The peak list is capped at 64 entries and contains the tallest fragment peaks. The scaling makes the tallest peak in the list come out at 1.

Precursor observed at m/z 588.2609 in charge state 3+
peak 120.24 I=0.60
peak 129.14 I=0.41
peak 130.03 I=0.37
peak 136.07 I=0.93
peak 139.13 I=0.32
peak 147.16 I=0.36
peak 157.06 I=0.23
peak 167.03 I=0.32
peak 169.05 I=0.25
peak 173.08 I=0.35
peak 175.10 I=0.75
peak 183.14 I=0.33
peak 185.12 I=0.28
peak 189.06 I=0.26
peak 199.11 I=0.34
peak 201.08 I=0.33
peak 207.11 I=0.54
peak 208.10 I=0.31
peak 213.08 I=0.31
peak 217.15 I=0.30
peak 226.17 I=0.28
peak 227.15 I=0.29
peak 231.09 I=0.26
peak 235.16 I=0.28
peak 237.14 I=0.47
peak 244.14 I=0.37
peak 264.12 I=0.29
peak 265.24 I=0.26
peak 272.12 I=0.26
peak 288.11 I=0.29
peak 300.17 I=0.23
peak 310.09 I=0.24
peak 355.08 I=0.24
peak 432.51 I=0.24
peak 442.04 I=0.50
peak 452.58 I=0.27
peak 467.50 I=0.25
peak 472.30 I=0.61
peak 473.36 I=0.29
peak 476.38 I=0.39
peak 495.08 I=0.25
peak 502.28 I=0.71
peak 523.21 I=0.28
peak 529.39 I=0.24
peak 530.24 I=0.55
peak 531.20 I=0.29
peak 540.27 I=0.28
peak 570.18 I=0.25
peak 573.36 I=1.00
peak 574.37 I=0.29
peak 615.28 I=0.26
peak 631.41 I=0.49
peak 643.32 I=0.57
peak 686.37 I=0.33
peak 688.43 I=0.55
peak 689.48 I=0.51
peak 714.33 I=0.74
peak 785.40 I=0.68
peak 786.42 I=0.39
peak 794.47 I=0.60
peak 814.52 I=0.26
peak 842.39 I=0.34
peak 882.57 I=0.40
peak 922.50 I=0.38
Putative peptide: FSTYSQS(ph)PPDTPSLR (confidence 90%); alternatively FSTYS(ph)QSPPDTPSLR (confidence 5%)
Calculated mass: 1761.7611 Da; Error: -0.1 ppm; Cleavages seen: 8 of 14; Protein: Rho family-interacting cell polarization regulator 1 (Ripor1, Q68FE6); Organism: Mus musculus; Observed mass: 1761.761 Da; Stretches of unproven order: F1-S2, T3-S7, P12-S13
Annotation under the best match: imm F 120.24; imm Y 136.07; y1-H2O 157.06; y1 175.10; a2 207.11; b2-H2O 217.15; b2 235.16; y2 288.11; y8^2 442.04; y4 472.30; b9-H2O^2 529.39; y10-H3PO4^2 540.27; y5 573.36; y5+i 574.37; y6 688.43; b6 or y12^2 714.33; y7 785.40; y7+i 786.42; y8 882.57

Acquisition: Origin (species): Mus musculus. Which instrument? Orbitrap Fusion Lumos. Low-resolution MS/MS; allow 0.5 m/z on fragment masses.